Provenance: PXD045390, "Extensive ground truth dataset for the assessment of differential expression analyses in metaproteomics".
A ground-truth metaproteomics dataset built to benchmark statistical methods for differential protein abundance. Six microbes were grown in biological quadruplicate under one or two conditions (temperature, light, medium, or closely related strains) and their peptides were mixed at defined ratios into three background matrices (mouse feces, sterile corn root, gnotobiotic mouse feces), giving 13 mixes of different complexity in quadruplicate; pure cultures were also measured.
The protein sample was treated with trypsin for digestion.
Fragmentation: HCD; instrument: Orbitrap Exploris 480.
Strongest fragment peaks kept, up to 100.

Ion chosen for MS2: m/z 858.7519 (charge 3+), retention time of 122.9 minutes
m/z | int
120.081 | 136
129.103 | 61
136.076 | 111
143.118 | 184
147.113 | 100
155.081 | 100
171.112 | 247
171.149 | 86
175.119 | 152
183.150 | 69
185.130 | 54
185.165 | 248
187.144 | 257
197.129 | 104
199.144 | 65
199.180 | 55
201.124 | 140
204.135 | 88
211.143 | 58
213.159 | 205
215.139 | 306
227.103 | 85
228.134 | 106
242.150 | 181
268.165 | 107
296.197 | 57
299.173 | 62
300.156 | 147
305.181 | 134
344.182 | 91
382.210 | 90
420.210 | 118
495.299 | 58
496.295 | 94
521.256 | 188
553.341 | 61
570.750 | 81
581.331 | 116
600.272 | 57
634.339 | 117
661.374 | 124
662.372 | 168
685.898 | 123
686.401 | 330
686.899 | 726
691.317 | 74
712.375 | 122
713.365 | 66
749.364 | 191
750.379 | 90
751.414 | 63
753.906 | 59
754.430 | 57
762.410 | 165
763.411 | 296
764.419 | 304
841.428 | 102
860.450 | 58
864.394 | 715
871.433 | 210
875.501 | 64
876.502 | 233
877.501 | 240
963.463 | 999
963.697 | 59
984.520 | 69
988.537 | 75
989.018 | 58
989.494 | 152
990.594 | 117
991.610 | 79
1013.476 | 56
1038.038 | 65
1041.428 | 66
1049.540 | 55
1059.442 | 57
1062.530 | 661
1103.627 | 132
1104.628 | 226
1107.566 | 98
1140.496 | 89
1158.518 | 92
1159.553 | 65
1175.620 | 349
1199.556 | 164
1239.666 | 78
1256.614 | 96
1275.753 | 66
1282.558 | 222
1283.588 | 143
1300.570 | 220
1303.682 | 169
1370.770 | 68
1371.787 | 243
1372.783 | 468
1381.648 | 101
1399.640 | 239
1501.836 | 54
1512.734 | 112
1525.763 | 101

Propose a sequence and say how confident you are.
GIAPELMEN(deam)GGETVLVVDDLTDTGK
Conf.: high
Next best: none

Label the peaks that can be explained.
- 129.103: y1-H2O
- 143.118: a2
- 147.113: y1
- 171.112: b2
- 204.135: y2
- 242.150: b3
- 305.181: y3
- 420.210: y4
- 521.256: y5
- 581.331: b6
- 600.272: int. PELME
- 634.339: y6
- 712.375: b7
- 749.364: y7
- 864.394: y8
- 963.463: y9
- 1062.530: y10
- 1175.620: y11
- 1282.558: b13-H2O
- 1300.570: b13
- 1381.648: b14-H2O
- 1399.640: b14
- 1512.734: b15